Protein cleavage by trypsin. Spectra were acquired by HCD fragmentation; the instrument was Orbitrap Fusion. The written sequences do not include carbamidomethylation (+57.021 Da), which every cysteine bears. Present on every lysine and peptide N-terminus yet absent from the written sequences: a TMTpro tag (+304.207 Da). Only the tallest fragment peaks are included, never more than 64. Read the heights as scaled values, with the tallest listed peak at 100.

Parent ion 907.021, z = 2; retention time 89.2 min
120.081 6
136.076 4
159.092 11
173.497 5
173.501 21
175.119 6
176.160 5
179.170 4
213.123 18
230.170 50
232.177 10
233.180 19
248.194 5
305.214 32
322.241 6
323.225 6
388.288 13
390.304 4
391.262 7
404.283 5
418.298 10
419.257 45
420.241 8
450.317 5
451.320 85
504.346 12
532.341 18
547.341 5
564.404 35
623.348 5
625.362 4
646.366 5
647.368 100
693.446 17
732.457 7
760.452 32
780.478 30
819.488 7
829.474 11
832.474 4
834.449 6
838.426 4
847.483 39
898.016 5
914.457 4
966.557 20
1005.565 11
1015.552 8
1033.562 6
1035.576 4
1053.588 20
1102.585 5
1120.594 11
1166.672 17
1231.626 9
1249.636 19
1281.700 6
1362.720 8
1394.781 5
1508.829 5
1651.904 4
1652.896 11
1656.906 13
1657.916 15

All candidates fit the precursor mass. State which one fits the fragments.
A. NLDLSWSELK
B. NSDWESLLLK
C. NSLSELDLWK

The answer is A.

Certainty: 99%
What each peak is: Imm-W = 159.092, intact tag = 305.214, a1 = 391.262, b1 = 419.257, y1 = 451.320, a2 = 504.346, b2 = 532.341, y2 = 564.404, b3 = 647.368, y3 = 693.446, a4 = 732.457, b4 = 760.452, y4 = 780.478, a5 = 819.488, b5-H2O = 829.474, b5 = 847.483, p-H2O²⁺ = 898.016, y5 = 966.557, a6 = 1005.565, b6-H2O = 1015.552, b6 = 1033.562, y6-H2O = 1035.576, y6 = 1053.588, b7-H2O = 1102.585, b7 = 1120.594, y7 = 1166.672, b8-H2O = 1231.626, b8 = 1249.636, y8 = 1281.700, b9 = 1362.720, y9 = 1394.781